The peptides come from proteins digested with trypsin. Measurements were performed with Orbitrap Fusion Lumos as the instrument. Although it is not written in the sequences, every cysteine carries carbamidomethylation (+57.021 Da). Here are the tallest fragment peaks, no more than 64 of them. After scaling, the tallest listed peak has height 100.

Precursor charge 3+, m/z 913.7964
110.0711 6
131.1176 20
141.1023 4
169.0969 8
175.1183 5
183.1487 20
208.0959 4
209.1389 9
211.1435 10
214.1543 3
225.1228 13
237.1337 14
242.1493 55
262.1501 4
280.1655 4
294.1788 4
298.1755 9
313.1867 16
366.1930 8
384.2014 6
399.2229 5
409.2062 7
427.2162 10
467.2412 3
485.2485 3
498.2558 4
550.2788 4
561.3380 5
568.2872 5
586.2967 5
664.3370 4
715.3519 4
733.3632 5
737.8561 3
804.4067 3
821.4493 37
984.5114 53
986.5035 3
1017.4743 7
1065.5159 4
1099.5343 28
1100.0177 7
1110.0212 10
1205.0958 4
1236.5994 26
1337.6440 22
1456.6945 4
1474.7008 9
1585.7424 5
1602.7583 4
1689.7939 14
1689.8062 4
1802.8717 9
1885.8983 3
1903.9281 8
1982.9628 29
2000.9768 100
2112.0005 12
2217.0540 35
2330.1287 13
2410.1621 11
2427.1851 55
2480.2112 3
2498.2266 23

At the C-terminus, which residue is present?
That is arginine (R).

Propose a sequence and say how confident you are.
LQAPLSEPTLSQHTHDYPYSLVSR - confident

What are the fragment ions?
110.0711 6 immonium H
131.1176 20 ?
141.1023 4 int. AP-CO
169.0969 8 int. AP
175.1183 5 y1
183.1487 20 int. PL-CO
208.0959 4 ?
209.1389 9 ?
211.1435 10 int. PL
214.1543 3 a2
225.1228 13 b2-NH3
237.1337 14 ?
242.1493 55 b2
262.1501 4 y2
280.1655 4 int. PLS-H2O
294.1788 4 ?
298.1755 9 int. PLS
313.1867 16 b3
366.1930 8 ?
384.2014 6 ?
399.2229 5 int. PTLS
409.2062 7 ?
427.2162 10 int. PLSE
467.2412 3 ?
485.2485 3 ?
498.2558 4 ?
550.2788 4 y9 2+
561.3380 5 y5
568.2872 5 ?
586.2967 5 ?
664.3370 4 int. PTLSQH
715.3519 4 ?
733.3632 5 ?
737.8561 3 y12 2+
804.4067 3 ?
821.4493 37 y7
984.5114 53 y8
986.5035 3 ?
1017.4743 7 ?
1065.5159 4 y18 2+
1099.5343 28 y9
1100.0177 7 y19-H2O 2+
1110.0212 10 ?
1205.0958 4 y21-H2O 2+
1236.5994 26 y10
1337.6440 22 y11
1456.6945 4 y12-H2O
1474.7008 9 y12
1585.7424 5 y13-NH3
1602.7583 4 y13
1689.7939 14 y14
1689.8062 4 ?
1802.8717 9 y15
1885.8983 3 y16-H2O
1903.9281 8 y16
1982.9628 29 y17-H2O
2000.9768 100 y17
2112.0005 12 y18-H2O
2217.0540 35 y19
2330.1287 13 y20
2410.1621 11 y21-NH3
2427.1851 55 y21
2480.2112 3 y22-H2O
2498.2266 23 y22

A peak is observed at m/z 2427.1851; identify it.
Peak m/z 2427.1851 -> y21: the last 21 residues (PLSEPTLSQHTHDYPYSLVSR), charge 1+.

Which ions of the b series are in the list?
b2 and b3.